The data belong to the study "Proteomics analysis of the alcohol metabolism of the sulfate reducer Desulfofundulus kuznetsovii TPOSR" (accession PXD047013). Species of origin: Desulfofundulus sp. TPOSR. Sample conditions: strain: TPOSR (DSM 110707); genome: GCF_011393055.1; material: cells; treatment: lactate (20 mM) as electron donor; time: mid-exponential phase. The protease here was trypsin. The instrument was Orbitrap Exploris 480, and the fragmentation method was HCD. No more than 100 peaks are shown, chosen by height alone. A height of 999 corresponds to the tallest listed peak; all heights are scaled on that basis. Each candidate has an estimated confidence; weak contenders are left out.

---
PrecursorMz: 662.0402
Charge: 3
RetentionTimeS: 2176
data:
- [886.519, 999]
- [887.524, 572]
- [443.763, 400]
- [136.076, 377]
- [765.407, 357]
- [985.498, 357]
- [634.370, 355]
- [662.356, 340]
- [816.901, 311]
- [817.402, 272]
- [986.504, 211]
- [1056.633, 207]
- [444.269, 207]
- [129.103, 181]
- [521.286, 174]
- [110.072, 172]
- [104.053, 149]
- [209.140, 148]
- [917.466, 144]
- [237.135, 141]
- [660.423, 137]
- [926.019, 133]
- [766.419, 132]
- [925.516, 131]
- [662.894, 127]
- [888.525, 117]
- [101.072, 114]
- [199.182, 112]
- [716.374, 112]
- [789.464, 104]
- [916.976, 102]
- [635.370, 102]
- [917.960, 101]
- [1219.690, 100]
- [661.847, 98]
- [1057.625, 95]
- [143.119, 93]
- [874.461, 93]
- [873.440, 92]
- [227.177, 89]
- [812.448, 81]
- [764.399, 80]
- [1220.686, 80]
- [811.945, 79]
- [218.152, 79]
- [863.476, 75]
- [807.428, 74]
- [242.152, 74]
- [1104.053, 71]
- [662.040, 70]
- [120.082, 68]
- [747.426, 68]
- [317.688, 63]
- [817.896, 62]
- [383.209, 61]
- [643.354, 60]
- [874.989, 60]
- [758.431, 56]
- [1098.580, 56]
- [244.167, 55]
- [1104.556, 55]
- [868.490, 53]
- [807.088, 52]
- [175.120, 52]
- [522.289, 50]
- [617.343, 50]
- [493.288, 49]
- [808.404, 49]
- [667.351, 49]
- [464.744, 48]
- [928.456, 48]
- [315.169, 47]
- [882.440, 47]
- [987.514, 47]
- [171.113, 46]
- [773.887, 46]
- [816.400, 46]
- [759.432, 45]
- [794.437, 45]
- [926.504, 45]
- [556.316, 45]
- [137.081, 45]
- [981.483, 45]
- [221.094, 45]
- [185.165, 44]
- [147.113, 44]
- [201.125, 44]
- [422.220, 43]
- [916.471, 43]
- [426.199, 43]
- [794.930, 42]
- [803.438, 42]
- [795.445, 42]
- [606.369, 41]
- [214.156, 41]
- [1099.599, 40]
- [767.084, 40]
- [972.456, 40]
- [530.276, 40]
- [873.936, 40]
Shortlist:
#1 HVAGGVLMYGIPEFRLPK, 0.90
Calculated mass: 1983.0764 Da; Error: +11.3 ppm; Explained intensity: 58%; Measured neutral mass: 1983.099 Da; Peptide ends: one end was not made by the enzyme
Assigned peaks:
886.519 y7
887.524 y7 isotope
443.763 y7++
136.076 Imm-Y
765.407 b8
985.498 b10
634.370 b7
986.504 b10 isotope
1056.633 y9
444.269 y7++ isotope
129.103 y1-H2O
521.286 b6
110.072 Imm-H
104.053 Imm-M
209.140 a2
237.135 b2
660.423 y5
888.525 y7 2nd isotope
789.464 y6
635.370 b7 isotope
1219.690 y10
143.119 int. VA-CO
1220.686 y10 isotope
662.040 prec+++
120.082 Imm-F
317.688 b7++
383.209 b8++
1098.580 b11
244.167 y2
522.289 b6 isotope
493.288 a6
667.351 y11-NH3++
464.744 b9++
987.514 b10 2nd isotope
171.113 int. VA
137.081 Imm-Y isotope
221.094 int. YG
147.113 y1
422.220 b5
530.276 int. PEFR